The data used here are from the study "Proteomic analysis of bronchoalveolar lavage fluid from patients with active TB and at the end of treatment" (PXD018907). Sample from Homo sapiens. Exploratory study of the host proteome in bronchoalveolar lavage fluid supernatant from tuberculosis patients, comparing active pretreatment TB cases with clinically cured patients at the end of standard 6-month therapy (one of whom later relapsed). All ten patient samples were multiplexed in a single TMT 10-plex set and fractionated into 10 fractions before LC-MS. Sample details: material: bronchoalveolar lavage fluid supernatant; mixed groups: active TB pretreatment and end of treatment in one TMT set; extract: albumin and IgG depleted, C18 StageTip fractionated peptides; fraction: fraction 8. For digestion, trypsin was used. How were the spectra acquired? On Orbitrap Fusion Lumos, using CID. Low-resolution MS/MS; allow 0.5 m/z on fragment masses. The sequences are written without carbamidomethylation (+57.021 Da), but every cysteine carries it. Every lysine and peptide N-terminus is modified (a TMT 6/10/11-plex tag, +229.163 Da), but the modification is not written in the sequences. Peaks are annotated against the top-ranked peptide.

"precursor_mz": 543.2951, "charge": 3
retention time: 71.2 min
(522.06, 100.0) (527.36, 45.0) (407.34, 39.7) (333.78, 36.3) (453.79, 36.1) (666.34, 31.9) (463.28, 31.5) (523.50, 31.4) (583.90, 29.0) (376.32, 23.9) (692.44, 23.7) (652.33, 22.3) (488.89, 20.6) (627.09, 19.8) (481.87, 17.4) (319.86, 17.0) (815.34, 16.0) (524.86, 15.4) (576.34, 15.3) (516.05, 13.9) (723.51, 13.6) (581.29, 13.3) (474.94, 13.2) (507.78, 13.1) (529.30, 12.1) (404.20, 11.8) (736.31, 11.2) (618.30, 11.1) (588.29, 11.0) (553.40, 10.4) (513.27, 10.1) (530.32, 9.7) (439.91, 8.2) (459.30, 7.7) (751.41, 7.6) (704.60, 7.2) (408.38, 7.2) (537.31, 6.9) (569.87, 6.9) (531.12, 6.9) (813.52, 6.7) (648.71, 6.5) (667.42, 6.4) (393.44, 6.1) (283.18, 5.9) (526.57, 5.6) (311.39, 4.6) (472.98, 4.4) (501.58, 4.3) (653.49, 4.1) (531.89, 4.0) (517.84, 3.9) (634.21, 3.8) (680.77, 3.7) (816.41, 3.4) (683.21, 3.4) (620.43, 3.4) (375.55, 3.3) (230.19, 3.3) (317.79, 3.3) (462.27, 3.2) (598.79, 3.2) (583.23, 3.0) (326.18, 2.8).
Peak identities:
ion	m/z
b3 2+	333.78
y1	376.32
b4 2+	407.34
y5 2+	481.87
b5 2+	488.89
b2	529.30
b6 2+	553.40
b7 2+	627.09
y3	652.33
y3 13C	653.49
b3	666.34
b3 13C	667.42
b4	813.52
y4	815.34
y4 13C	816.41
What it could be:
1) WLHFYEM[Oxidation]K [0.99]
PTMs: oxidation on M7 | Explained intensity: 31% | Protein: Ester hydrolase C11orf54 (C11orf54, Q9H0W9) | Protein positions: 237-244 | Protein's organism: Homo sapiens | Measured neutral mass: 1626.863 Da